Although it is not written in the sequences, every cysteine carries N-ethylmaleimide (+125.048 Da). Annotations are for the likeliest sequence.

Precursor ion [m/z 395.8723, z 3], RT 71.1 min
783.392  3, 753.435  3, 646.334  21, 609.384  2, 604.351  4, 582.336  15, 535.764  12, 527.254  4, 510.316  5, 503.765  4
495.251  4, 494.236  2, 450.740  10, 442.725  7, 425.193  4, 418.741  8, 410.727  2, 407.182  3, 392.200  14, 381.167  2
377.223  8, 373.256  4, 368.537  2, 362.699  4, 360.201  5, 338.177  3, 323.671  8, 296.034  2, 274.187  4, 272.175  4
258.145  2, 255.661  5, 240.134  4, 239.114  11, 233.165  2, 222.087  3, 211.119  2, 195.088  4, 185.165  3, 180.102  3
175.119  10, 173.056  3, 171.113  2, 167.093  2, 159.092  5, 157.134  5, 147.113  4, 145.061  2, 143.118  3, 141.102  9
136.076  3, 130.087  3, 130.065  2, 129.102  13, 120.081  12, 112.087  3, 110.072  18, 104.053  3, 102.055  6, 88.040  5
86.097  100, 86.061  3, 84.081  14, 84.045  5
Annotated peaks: immonium L/I at 86.097, a1 at 88.040, immonium M at 104.053, immonium H at 110.072, immonium R-NH3 at 112.087, internal-GL-CO at 143.118, a2 at 145.061, internal-GL at 171.113, b2 at 173.056, y1 at 175.119, y4^2+ at 255.661, a3 at 258.145, y2 at 274.187, y3 at 373.256, y7^2+ at 377.223, b8^2+ at 407.182, y8-CH4SO^2+ at 418.741, y8^2+ at 450.740, y4 at 510.316, y5 at 609.384, y7 at 753.435
Rank 1: DGLM(ox)GSVHVVR [high, 99%]
Chemical formula: C49H84N16O16S; Precursor error: -1.8 ppm; Matched intensity: 46%; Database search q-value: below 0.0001; Order not shown by the fragments: D1-G2, G5-S6

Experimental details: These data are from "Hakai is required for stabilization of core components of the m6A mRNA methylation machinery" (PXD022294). The sample analysed here came from Drosophila melanogaster. Recorded for this sample: strain: S2R+; material: cells; genotype: control knockdown (lacZ dsRNA). Proteolysis: trypsin. Fragmentation: HCD; instrument: Q Exactive Plus.